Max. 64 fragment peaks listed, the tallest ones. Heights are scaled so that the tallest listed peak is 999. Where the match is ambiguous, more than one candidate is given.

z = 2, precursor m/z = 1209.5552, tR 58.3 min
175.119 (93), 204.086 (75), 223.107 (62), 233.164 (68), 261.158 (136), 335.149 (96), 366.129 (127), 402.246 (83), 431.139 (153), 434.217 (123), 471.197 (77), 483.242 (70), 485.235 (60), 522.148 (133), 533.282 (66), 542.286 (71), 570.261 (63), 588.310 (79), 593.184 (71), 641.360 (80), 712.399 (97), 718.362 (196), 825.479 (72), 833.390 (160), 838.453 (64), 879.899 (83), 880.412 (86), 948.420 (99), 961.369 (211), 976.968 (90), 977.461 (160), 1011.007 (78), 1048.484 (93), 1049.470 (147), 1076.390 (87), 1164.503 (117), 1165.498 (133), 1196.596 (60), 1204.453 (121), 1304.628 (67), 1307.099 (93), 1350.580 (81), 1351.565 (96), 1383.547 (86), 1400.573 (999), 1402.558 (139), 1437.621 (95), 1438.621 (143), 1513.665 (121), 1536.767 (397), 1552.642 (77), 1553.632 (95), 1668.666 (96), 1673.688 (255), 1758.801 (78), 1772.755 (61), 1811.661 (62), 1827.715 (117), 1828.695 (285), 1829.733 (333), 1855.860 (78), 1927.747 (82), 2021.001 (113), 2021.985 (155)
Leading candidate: FLLSQGVC[Carbamidomethyl]IPVQDC[Carbamidomethyl]GC[Carbamidomethyl]THNGR
Probability: 99%
Calculated mass: 2417.1039 Da; Precursor mass error: -3.3 ppm; Intensity explained: 28%; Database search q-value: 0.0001; Protein: IgGFc-binding protein (FCGBP, Q9Y6R7)
Fragment ions:
175.12 y1+
233.16 a2+
261.16 b2+
483.24 y4+
961.37 y8+
1076.39 y9+
1204.45 y10+
1383.55 y12-NH3+
1400.57 y12+
1513.67 y13+
1673.69 y14+
1772.76 y15+

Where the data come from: organism=Homo sapiens. Conditions of this sample: material: saliva. Proteins were digested with trypsin. The measurements used Q Exactive as the mass spectrometer and HCD for fragmentation.